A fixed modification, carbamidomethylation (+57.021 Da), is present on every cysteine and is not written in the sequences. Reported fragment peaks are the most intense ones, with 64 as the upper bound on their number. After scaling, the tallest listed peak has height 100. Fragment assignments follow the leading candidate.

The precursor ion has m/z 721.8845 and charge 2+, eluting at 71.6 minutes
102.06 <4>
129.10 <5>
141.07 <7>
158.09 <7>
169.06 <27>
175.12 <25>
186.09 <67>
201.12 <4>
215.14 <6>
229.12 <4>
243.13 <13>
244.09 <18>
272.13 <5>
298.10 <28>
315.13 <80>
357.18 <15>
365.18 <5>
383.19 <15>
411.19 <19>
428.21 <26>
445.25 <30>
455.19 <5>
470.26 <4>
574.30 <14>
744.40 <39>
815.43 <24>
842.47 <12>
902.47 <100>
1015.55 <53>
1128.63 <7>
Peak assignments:
175.12  y(1)
445.25  y(4)
574.30  y(5)
744.40  y(7)
815.43  y(8)
902.47  y(9)
1015.55  y(10)
1128.63  y(11)
186.09  b(2)
315.13  b(3)
428.21  b(4)
272.13  y(2)-NH3
169.06  b(2)-NH3
298.10  b(3)-NH3
411.19  b(4)-NH3
158.09  a(2)
201.12  int. IS
215.14  int. EL-CO
243.13  int. EL
244.09  int. NE
357.18  int. NEL
470.26  int. NELI
102.06  E immonium
Sequence: ANELISAGLEGVNR
Probability correct: 99%
Error: +1.3 ppm
Measured neutral mass: 1441.754 Da
Order not shown by the fragments: A1-N2, G8-L9, G11-N13

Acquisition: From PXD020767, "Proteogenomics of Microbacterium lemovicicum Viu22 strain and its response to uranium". Species: Microbacterium sp. LEw-1055. Sample details: strain: Viu22. The digest was prepared with trypsin. MS/MS acquired on Q Exactive HF.